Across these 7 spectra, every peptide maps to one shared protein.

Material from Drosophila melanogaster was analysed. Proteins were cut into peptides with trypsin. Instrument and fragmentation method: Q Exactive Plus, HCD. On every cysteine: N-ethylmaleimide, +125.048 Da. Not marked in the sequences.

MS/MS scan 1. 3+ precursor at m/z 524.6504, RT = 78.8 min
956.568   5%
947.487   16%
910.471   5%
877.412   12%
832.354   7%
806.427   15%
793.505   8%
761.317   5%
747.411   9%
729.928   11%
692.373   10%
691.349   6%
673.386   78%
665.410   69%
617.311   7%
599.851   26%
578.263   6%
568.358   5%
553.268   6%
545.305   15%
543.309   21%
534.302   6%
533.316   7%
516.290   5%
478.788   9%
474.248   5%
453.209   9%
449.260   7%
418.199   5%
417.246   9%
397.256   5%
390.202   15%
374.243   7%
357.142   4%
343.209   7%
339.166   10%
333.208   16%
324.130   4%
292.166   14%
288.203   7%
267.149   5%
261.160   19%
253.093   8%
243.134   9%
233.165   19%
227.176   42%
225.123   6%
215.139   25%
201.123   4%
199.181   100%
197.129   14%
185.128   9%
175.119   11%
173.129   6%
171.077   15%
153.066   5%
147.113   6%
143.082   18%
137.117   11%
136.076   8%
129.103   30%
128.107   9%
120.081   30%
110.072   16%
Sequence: IIFLEYKPPKPAR
How sure: 99%
Runners-up: none found
Fragment annotation: 120.081: immonium F, 136.076: immonium Y, 175.119: y1+, 199.181: a2+, 215.139: int(LE-CO), 225.123: int(LE-H2O), 227.176: b2+, 233.165: int(IF-CO), 243.134: int(LE), 261.160: int(IF), 292.166: int(YK), 333.208: y6++, 343.209: y3+, 374.243: b3+, 390.202: int(FLE), 397.256: y7++, 449.260: y11+++, 478.788: y8++, 534.302: y9-H2O++, 543.309: y9++, 553.268: int(FLEY), 568.358: y5+, 599.851: y10++, 665.410: y6+, 673.386: y11++, 729.928: y12++, 793.505: y7+, 956.568: y8+

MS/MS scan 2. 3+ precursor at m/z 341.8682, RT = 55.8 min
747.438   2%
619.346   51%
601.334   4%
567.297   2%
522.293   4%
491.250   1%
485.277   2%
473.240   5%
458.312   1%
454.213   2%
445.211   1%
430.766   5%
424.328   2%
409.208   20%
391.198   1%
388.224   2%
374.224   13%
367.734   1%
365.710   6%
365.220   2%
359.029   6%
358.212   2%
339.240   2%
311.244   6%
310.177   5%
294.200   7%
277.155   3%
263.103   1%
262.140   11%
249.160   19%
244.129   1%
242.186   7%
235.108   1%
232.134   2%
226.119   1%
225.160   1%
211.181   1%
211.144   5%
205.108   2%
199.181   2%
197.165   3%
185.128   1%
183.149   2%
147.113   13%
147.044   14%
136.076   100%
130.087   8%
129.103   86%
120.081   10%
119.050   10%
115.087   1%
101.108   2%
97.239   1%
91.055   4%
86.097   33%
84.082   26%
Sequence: YIKPLFDK
How sure: 99%
Runners-up: none found
Fragment annotation: 84.082: immonium K-NH3, 86.097: immonium L/I, 101.108: immonium K, 120.081: immonium F, 129.103: y1-H2O+, 130.087: y1-NH3+, 136.076: immonium Y, 147.113: y1+, 183.149: int(PL-CO), 205.108: y3++, 211.144: int(PL), 235.108: int(FD-CO), 242.186: int(IK), 244.129: y2-H2O+, 249.160: a2+, 262.140: y2+, 263.103: int(FD), 277.155: b2+, 310.177: y5++, 339.240: int(IKP), 358.212: int(PLF), 365.220: y6-H2O++, 365.710: y6-NH3++, 374.224: y6++, 388.224: b3-NH3+, 391.198: y3-H2O+, 409.208: y3+, 430.766: y7++, 473.240: int(PLFD), 485.277: b4-NH3+, 522.293: y4+, 601.334: y5-H2O+, 619.346: y5+, 747.438: y6+

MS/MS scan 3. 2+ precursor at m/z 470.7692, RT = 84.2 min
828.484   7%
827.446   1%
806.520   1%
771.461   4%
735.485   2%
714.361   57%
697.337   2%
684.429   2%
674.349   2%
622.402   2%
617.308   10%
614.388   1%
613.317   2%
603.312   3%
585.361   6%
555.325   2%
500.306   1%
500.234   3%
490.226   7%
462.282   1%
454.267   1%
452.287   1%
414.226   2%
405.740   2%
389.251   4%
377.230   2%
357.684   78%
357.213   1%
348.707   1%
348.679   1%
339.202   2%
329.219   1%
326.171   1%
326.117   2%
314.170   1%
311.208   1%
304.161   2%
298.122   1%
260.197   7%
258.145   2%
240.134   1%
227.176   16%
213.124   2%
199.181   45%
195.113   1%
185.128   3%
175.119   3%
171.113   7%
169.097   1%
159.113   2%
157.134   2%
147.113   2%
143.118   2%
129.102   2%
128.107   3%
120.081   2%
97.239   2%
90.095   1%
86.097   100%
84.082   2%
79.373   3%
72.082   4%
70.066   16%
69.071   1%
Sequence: ILPCTLR
How sure: 98%
Runners-up: none found
Fragment annotation: 70.066: immonium P, 86.097: immonium L/I, 175.119: y1+, 199.181: a2+, 227.176: b2+, 298.122: int(PC-CO), 326.117: int(PC), 348.679: y5-H2O++, 357.684: y5++, 389.251: y3+, 414.226: y6++, 617.308: y4+, 697.337: y5-NH3+, 714.361: y5+, 827.446: y6+

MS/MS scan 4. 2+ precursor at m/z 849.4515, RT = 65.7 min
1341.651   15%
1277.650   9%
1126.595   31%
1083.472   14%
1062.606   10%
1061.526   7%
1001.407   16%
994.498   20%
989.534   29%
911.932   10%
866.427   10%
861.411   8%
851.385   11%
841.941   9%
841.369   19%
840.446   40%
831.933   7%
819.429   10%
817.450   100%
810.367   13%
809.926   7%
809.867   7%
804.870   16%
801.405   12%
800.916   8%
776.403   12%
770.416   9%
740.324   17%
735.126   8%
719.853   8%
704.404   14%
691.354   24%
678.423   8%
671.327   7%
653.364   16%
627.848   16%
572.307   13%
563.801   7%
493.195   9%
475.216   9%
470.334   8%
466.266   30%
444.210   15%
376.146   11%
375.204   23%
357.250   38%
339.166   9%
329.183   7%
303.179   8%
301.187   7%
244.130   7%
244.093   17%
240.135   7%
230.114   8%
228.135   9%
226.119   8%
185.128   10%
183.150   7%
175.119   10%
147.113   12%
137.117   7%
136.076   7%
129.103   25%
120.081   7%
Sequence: ASGLDKHGLDSM(ox)LPIK
How sure: 99%
Runners-up: none found
Fragment annotation: 129.103: y1-H2O+, 147.113: y1+, 301.187: a4+, 329.183: b4+, 357.250: y3+, 444.210: b5+, 470.334: y4+, 563.801: y10++, 572.307: b6+, 627.848: y11++, 671.327: b13++, 691.354: b7-H2O+, 704.404: y6+, 719.853: b14++, 770.416: y14++, 776.403: b15++, 817.450: precursor-CH4SO++, 819.429: y7+, 840.446: precursor-H2O++, 989.534: y9+, 994.498: b10+, 1126.595: y10+, 1277.650: b13-CH4SO+, 1341.651: b13+

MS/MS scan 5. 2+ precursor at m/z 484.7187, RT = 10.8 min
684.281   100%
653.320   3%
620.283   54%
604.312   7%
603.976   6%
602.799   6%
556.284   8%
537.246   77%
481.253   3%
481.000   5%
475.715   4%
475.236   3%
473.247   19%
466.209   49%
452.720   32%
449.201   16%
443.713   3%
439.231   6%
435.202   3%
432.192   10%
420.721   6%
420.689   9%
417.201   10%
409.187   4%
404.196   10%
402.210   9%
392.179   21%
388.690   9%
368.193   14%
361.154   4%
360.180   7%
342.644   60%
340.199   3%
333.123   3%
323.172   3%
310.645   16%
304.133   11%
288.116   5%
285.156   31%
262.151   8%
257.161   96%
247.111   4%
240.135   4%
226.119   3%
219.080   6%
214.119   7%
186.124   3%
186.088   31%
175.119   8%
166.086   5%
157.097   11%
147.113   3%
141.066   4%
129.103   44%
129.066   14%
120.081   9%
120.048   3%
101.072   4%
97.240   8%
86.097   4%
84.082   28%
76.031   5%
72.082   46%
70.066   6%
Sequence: AGGVM(ox)AGM(ox)SR
How sure: 99%
Runners-up: none found
Fragment annotation: 72.082: immonium V, 101.072: a2+, 129.066: b2+, 129.103: int(GV-CO), 157.097: int(GV), 175.119: y1+, 186.088: b3+, 214.119: int(GGV), 219.080: int(M(ox)A), 247.111: int(VM(ox)), 257.161: a4+, 262.151: y2+, 285.156: b4+, 304.133: int(GVM(ox)), 310.645: y6-CH4SO++, 342.644: y6++, 360.180: y7-CH4SO++, 361.154: int(GGVM(ox)), 368.193: b5-CH4SO+, 388.690: y8-CH4SO++, 392.179: y7++, 402.210: y4-CH4SO+, 404.196: a5+, 409.187: y3+, 417.201: y9-CH4SO++, 420.689: y8++, 432.192: b5+, 439.231: b6-CH4SO+, 449.201: y9++, 452.720: precursor-CH4SO++, 466.209: y4+, 473.247: y5-CH4SO+, 475.715: precursor-H2O++, 537.246: y5+, 620.283: y6-CH4SO+, 684.281: y6+

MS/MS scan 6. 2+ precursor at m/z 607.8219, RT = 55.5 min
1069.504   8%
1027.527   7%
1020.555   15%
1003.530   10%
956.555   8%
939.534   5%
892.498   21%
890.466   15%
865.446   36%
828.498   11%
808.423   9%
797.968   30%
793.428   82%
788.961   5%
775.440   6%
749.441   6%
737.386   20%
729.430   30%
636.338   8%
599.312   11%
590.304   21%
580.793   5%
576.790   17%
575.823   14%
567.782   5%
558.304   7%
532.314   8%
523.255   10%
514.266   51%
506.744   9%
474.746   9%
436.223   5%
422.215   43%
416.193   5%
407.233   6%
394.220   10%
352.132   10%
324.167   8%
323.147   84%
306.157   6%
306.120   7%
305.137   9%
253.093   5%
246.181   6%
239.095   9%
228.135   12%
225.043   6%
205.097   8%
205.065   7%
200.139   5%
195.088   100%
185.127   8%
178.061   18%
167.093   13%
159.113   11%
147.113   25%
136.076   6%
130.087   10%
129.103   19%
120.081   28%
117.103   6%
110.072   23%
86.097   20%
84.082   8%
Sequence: GHQVPAAFM(ox)IK
How sure: 99%
Runners-up: none found
Fragment annotation: 84.082: immonium K-NH3, 86.097: immonium L/I, 110.072: immonium H, 120.081: immonium F, 129.103: y1-H2O+, 130.087: y1-NH3+, 147.113: y1+, 167.093: a2+, 195.088: b2+, 200.139: int(QV-CO), 228.135: int(QV), 305.137: b3-H2O+, 306.120: b3-NH3+, 323.147: b3+, 394.220: a4+, 407.233: y3+, 422.215: b4+, 575.823: precursor-CH4SO++, 590.304: b6+, 599.312: precursor-NH3++, 729.430: y7-CH4SO+, 793.428: y7+, 828.498: y8-CH4SO+, 892.498: y8+, 956.555: y9-CH4SO+, 1003.530: y9-NH3+, 1020.555: y9+
Probable second peptide in the scan: FGM(ox)GATLSGTMK, charge 2, m/z 608.79; its peaks: 205.097: b2+, 352.132: b3+, 436.223: y4+, 523.255: y5+, 636.338: y6+, 737.386: y7+, 808.423: y8+, 865.446: y9+, 1069.504: y11+

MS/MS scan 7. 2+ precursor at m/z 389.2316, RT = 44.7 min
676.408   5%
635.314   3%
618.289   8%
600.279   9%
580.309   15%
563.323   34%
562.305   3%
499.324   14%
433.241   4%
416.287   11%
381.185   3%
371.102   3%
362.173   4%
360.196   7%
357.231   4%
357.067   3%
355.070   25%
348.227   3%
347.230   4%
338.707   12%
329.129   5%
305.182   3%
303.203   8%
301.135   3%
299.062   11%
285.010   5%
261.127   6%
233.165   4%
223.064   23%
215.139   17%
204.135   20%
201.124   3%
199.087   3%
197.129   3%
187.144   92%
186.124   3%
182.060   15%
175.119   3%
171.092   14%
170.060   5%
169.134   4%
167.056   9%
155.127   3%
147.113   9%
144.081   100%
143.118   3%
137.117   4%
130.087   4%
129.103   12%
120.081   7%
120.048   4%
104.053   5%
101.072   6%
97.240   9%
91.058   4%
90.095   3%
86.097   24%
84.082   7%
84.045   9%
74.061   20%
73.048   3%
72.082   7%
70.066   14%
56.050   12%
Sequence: TLM(ox)LVGK
How sure: 99%
Runners-up: none found
Fragment annotation: 72.082: immonium V, 74.061: a1+, 84.082: immonium K-NH3, 86.097: immonium L/I, 104.053: immonium M, 129.103: y1-H2O+, 130.087: y1-NH3+, 147.113: y1+, 186.124: y2-H2O+, 187.144: a2+, 197.129: b2-H2O+, 204.135: y2+, 215.139: b2+, 303.203: y3+, 338.707: y6++, 357.231: precursor-CH4SO++, 360.196: int(M(ox)LV), 362.173: b3+, 416.287: y4+, 499.324: y5-CH4SO+, 563.323: y5+, 676.408: y6+

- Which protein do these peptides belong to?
  Dipeptidase B, isoform A (Dip-B, Q9VFQ9).

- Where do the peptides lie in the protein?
  ILPCTLR (6-12), YIKPLFDK (193-200), IIFLEYKPPKPAR (236-248), TLMLVGK (250-256), AGGVMAGMSR (269-278), GHQVPAAFMIK (450-460), ASGLDKHGLDSMLPIK (461-476).

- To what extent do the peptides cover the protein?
  That is 72 of 508 residues, so 14%.